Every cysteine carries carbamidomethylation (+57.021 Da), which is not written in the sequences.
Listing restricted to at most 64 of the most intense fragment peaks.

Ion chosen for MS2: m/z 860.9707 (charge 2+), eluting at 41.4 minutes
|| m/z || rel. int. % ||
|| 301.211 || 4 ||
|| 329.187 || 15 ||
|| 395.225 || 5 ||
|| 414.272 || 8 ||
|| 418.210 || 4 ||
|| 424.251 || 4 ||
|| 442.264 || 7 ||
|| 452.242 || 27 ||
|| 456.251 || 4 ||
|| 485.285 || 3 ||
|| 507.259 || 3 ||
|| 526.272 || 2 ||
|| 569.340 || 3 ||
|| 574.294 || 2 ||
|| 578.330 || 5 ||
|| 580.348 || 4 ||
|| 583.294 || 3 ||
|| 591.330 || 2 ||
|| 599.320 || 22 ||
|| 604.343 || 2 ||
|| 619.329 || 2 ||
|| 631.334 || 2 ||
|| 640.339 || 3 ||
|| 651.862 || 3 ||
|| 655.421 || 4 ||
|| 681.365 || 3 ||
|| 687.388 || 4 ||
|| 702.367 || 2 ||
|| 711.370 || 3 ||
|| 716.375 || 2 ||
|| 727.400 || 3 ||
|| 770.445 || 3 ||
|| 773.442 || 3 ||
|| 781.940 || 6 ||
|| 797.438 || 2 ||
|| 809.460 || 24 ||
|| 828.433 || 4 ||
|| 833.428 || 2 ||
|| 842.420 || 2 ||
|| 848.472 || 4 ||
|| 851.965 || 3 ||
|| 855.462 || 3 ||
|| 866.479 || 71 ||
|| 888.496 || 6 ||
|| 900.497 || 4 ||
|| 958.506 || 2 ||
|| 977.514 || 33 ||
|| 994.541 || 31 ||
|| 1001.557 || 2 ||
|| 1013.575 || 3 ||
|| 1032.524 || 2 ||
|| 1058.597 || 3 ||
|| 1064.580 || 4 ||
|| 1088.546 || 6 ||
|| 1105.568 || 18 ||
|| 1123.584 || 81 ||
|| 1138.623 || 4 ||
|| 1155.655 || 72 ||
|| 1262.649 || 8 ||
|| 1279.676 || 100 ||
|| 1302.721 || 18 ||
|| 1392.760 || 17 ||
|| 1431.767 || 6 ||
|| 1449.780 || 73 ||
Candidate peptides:
* SALGLK(fo)EQGPLFGFTK (0.90)
Modifications: formylation on K6
Chemical formula: C80H125N19O23
Calculated mass: 1719.9196 Da
Precursor mass error: +4.2 ppm
Matched intensity: 69%
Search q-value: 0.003
Precursor neutral mass: 1719.927 Da
Stretches of unproven order: S1-A2, P10-L11, F12-G13, F14-K16
Peak labels: 329.187 is b4, 395.225 is y3, 414.272 is a5, 424.251 is b5-H2O, 442.264 is b5, 456.251 is int GLK(fo)E, 580.348 is b6-H2O, 599.320 is y5, 631.334 is y11-H2O++, 640.339 is y11++, 727.400 is b7, 781.940 is y14++, 809.460 is y7, 848.472 is y8-H2O, 851.965 is parent-H2O++, 855.462 is b8, 866.479 is y8, 977.514 is y9-NH3, 994.541 is y9, 1123.584 is y10, 1262.649 is y11-NH3, 1279.676 is y11, 1392.760 is y12, 1431.767 is y13-H2O, 1449.780 is y13

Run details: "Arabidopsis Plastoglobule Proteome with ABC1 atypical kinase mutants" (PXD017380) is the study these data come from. The sample material stems from Arabidopsis thaliana. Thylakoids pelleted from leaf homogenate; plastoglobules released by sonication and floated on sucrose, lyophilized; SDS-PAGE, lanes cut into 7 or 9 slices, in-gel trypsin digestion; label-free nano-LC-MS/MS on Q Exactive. Conditions of this sample: strain: Col-0; time: 2.5 weeks growth; medium: soil, 16 hour photoperiod. Enzymatic digestion was performed using trypsin. For these measurements the instrument was Q Exactive.